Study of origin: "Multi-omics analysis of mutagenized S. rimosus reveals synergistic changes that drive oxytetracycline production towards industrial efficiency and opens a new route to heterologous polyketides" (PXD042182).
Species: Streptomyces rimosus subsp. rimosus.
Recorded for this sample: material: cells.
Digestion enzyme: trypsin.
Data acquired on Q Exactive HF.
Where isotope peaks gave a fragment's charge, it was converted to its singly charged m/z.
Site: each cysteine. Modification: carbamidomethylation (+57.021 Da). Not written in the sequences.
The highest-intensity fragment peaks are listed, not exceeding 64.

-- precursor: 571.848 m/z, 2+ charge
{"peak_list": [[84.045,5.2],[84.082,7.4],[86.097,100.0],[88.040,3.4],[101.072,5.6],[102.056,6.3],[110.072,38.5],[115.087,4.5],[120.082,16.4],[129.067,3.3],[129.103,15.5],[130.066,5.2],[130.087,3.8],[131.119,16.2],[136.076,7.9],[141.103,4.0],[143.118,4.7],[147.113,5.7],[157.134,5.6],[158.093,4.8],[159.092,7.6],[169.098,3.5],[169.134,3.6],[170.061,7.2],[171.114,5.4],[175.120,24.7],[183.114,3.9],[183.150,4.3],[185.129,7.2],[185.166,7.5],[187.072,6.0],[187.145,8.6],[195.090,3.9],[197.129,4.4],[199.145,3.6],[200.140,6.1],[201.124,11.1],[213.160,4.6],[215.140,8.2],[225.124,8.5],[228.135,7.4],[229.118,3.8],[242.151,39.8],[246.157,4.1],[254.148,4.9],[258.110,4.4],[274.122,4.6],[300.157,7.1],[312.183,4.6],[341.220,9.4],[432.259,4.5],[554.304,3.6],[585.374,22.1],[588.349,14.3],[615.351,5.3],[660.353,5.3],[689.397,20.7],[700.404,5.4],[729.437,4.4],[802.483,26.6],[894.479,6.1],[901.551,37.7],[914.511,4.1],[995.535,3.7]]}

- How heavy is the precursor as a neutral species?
  The m/z less the proton mass (1.00728), all multiplied by 2, is 1141.681 Da.

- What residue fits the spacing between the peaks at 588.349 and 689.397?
  Observed difference: 101.048. Matching residue: threonine (T). Residue mass: 101.048.

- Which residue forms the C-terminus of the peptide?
  Arginine, written R.

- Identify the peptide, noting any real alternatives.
  LQVLTGVLGSR
Estimated probability: 0.99

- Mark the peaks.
  175.12 (y1), 432.26 (y4), 588.35 (y6), 689.40 (y7), 802.48 (y8), 901.55 (y9), 242.15 (b2), 341.22 (b3), 158.09 (y1-NH3), 225.12 (b2-NH3), 143.12 (int LG-CO), 171.11 (int LG), 185.17 (int VL-CO), 187.15 (int LT-CO), 197.13 (int LT-H2O), 200.14 (int QV-CO), 213.16 (int VL), 215.14 (int LT), 228.14 (int QV), 84.05 (Imm-Q-NH3), 86.10 (Imm-L/I), 101.07 (Imm-Q)